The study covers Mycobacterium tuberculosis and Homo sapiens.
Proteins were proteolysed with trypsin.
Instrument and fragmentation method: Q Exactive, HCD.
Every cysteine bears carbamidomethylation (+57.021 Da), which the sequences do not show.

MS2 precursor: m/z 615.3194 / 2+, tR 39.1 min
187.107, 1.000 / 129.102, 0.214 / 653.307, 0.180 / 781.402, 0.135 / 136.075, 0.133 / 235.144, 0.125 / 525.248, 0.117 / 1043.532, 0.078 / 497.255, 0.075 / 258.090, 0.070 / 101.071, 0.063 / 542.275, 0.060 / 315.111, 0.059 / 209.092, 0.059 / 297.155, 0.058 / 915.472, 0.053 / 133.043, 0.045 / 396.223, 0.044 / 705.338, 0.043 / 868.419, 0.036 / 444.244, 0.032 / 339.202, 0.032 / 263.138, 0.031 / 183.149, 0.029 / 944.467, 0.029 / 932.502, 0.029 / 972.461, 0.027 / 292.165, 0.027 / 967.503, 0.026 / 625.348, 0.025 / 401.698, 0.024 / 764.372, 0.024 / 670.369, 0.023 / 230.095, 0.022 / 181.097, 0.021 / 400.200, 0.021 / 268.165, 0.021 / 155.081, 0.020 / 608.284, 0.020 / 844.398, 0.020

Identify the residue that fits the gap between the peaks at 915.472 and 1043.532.
Gap: 128.060 | Match: glutamine (Q) | Residue mass: 128.059

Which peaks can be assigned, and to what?
imm. Q 101.071, imm. C(cam) 133.043, imm. Y 136.075, internal-GP 155.081, y2 187.107, internal-PC-CO 230.095, a2 235.144, internal-PC 258.090, b2 263.138, internal-GPI 268.165, internal-YK 292.165, y3-H2O 297.155, internal-PCG 315.111, internal-PIQ 339.202, internal-GPIQ 396.223, b7++ 401.698, internal-PCGPI 525.248, internal-PCGPIQ 653.307, b6 705.338, b8 915.472, y9 967.503, b9 1043.532

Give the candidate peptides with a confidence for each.
  VYKPCGPIQPA (99%)

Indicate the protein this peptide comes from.
Mucin-5B (MUC5B, Q9HC84, Homo sapiens), residues 5364 to 5374.

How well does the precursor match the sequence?
Since the calculated m/z is 615.3210, the error works out to -2.6 ppm.